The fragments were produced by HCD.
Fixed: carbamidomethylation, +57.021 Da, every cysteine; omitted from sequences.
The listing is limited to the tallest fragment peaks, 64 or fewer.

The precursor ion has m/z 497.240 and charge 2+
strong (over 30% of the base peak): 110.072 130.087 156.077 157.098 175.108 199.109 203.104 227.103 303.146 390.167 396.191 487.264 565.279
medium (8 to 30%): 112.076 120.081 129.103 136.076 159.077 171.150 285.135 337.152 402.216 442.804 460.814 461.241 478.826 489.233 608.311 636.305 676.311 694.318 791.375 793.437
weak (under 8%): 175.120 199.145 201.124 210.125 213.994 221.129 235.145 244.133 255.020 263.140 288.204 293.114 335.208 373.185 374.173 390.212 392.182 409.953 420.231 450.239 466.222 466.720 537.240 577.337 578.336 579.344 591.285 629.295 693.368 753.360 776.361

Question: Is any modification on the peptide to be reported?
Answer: Negative.

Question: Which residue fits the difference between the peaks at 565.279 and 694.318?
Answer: The difference is 129.039, which corresponds to glutamate (E), residue mass 129.043.

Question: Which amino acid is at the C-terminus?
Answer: Histidine, H.

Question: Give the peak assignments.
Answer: y1 +H (156.077) | y2 +F (303.146) | y3 +V (402.216) | y4 +Y (565.279) | y5 +E (694.318) | y6 +P (791.375) | y6^2 (396.191) | b2 +TT (203.104) | y2-H2O (285.135) | y5-H2O (676.311) | a2 (175.108) | int TP (199.109) | int PE (227.103) | int YV-CO (235.145) | int YV (263.140) | int EY (293.114) | int EYV-H2O (374.173) | int PEY (390.167) | int EYV (392.182) | int PEYV (489.233) | int PEYVF (636.305) | immonium H (110.072) | immonium F (120.081) | immonium Y (136.076)

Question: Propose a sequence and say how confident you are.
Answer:
1. TTPEYVFH (confident)

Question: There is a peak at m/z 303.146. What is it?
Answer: What appears at m/z 303.146 is y2, namely the last 2 residues (FH), charge 1+.

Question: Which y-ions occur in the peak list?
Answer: y1, y2, y3, y4, y5 and y6.